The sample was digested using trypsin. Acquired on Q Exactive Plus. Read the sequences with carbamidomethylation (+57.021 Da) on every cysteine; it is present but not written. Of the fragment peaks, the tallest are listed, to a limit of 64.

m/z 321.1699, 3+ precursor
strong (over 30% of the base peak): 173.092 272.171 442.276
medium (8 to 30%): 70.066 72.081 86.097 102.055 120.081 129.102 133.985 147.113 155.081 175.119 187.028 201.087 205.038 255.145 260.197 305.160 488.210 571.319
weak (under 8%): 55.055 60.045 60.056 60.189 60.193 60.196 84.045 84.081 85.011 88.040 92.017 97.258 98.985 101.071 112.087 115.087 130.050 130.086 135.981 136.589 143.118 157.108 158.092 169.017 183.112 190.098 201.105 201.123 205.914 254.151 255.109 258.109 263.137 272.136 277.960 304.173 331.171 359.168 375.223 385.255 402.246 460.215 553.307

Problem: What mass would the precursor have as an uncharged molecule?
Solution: 960.488 Da, obtained as 3 × (m/z − 1.00728).

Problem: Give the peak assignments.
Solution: 60.045: S immonium | 72.081: V immonium | 84.045: E-18 immonium | 84.081: K-17 immonium | 86.097: L/I immonium | 88.040: a1 | 102.055: E immonium | 112.087: R-17 immonium | 129.102: y1-18 | 130.086: y1-17 | 147.113: y1 | 255.109: b2-17 | 260.197: y2 | 272.136: b2 | 331.171: a3 | 359.168: b3 | 375.223: y3 | 460.215: a4 | 488.210: b4

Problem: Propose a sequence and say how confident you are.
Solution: DRSEVDLK (99%)

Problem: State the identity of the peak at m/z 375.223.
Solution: m/z 375.223 corresponds to y3, i.e. the last 3 residues (DLK), charge 1+.